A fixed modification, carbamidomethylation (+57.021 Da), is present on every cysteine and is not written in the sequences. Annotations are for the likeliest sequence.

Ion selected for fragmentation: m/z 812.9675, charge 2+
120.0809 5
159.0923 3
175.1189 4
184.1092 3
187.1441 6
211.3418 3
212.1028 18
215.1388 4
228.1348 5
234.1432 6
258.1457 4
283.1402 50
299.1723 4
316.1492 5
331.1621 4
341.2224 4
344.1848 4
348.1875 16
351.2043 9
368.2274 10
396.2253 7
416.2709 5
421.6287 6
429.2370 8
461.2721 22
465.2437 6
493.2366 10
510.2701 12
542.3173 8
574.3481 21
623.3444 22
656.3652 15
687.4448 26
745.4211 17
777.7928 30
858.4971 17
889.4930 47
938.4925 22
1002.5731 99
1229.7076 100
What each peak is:
a2	184.1092
b2	212.1028
int(IN)	228.1348
y2	234.1432
b3	283.1402
int(NAI)	299.1723
int(LSD)	316.1492
y3-NH3	331.1621
y3	348.1875
a4	368.2274
b4	396.2253
int(ILSD)	429.2370
y4	461.2721
b5-NH3	493.2366
b5	510.2701
y5	574.3481
b6	623.3444
y6	687.4448
y8	889.4930
b9	938.4925
y9	1002.5731
y11	1229.7076
Best hit: PNAINILSDILLNSK, probability 99%
Theoretical neutral mass: 1623.9196 Da | Error: +0.5 ppm | Bonds covered: 11 of 14 | Measured neutral mass: 1623.920 Da | Peptide ends: one end was not made by the enzyme | Order not fixed by the main ion series: P1-N2, S8-D9, S14-K15

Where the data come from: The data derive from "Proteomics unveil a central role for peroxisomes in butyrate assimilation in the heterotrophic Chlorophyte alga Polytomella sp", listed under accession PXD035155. Species of origin: Polytomella sp. SAG 198.80. Conditions of this sample: strain: SAG 198.80; material: cells; medium: HAP medium with acetate (1 gC/L); time: exponential growth phase. Protein digestion was performed with trypsin. Instrument = Q Exactive HF.